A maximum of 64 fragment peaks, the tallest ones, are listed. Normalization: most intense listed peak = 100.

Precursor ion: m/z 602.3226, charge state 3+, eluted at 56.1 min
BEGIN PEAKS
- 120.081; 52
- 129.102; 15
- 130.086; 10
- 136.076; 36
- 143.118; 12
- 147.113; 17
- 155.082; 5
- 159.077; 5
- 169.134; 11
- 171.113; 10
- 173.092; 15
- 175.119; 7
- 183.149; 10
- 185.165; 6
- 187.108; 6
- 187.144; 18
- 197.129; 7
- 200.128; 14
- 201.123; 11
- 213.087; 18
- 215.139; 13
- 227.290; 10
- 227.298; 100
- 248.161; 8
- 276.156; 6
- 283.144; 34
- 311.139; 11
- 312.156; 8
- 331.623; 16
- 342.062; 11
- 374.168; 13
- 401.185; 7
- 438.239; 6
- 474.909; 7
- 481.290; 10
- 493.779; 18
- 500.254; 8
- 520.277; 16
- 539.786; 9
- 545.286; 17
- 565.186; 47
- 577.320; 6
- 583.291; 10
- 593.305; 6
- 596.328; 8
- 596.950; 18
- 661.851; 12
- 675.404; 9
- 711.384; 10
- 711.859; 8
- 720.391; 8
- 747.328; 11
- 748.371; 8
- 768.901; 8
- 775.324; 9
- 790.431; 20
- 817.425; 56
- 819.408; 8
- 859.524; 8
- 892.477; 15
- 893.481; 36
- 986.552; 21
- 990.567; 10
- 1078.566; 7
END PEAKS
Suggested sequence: PGM[Oxidation]VVTFAPVNVTTEVK, probability 0.65; else P[Oxidation]GMVVTFAPVNVTTEVK, probability 0.35
Positional isomers that this scan does not fully resolve.
Fragment matches under the best match: 120.081: imm F; 129.102: y1-H2O; 130.086: y1-NH3; 147.113: y1; 155.082: b2; 401.185: b4; 493.779: y9(2+); 500.254: b5; 577.320: y5; 583.291: b6-H2O; 748.371: b7; 790.431: y7; 817.425: y15-NH3(2+); 819.408: b8; 986.552: y9

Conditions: Species sampled: Homo sapiens. The proteins had been digested by trypsin. How were the spectra acquired? On Orbitrap Exploris 480, using HCD.